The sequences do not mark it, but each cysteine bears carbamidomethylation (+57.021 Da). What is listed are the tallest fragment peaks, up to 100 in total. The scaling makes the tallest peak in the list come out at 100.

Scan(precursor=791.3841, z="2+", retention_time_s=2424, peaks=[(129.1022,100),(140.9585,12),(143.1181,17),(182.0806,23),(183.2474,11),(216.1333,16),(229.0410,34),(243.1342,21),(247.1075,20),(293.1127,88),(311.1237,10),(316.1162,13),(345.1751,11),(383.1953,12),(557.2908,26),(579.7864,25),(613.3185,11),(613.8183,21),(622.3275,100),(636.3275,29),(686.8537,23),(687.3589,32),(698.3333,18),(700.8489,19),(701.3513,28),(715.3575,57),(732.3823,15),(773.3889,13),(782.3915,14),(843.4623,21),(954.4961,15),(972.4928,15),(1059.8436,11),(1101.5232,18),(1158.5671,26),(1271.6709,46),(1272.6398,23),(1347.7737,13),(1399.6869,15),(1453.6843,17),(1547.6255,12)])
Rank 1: KSEEQLKEEGIEY [99%]
Theoretical neutral mass: 1580.7570 Da; Precursor error: -2.1 ppm; Backbone bonds with an ion: 10 of 12; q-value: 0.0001; Organism: Homo sapiens; Measured neutral mass: 1580.754 Da; Order taken from the database: E4-L6
Fragment ions: 182.0806 = y1, 216.1333 = b2, 243.1342 = int IE, 293.1127 = y2-H2O, 311.1237 = y2, 316.1162 = int EEG, 345.1751 = b3, 579.7864 = b10++, 636.3275 = b11++, 698.3333 = b6-NH3, 700.8489 = b12++, 701.3513 = b12++ 13C, 715.3575 = b6, 782.3915 = precursor-H2O++, 843.4623 = b7, 954.4961 = b8-H2O, 972.4928 = b8, 1101.5232 = b9, 1158.5671 = b10, 1271.6709 = b11, 1453.6843 = y12

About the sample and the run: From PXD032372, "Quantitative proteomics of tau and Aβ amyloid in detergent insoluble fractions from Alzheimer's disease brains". Taxonomy: Homo sapiens. Conditions of this sample: material: frontal cortex; clinical group: Alzheimer's disease. The peptides result from digestion with Lys-N. MS instrument: Orbitrap Eclipse | fragmentation: HCD.